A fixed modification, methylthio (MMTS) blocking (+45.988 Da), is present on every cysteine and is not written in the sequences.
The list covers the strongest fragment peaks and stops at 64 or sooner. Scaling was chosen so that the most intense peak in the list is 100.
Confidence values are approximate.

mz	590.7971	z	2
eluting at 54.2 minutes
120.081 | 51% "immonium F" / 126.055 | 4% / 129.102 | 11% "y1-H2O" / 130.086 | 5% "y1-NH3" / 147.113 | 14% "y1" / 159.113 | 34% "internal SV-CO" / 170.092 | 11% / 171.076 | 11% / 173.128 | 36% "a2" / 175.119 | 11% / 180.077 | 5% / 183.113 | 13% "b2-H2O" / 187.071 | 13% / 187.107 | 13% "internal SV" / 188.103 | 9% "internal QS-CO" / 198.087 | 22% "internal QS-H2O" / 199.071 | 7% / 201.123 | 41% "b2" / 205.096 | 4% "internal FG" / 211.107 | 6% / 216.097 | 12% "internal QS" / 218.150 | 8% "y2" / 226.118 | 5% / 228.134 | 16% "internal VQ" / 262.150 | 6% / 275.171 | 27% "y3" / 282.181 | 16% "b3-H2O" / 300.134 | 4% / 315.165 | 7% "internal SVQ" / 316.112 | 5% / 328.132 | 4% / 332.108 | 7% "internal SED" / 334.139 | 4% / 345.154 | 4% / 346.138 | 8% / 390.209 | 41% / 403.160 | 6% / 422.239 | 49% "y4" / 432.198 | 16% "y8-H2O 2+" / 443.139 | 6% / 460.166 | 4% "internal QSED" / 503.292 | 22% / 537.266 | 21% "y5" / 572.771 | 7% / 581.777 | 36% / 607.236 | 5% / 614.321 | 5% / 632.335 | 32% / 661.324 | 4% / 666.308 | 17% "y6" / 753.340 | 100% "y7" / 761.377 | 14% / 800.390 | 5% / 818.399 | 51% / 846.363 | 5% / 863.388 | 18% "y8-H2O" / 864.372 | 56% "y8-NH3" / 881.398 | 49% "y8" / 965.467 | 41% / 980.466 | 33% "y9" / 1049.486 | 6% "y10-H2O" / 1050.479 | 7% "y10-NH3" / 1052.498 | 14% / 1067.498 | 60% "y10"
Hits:
#1 ISVQSEDFGAK 99%
Mods: none
Elemental formula: C51H81N13O19
Calculated mass: 1179.5772 Da
Share of listed intensity explained: 66%
Bonds covered: 10 of 10
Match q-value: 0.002
Order not shown by the fragments: none

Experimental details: Organism(s): Marchantia polymorpha. The proteins underwent trypsin digestion. MS instrument: Orbitrap Exploris 480 | fragmentation: HCD.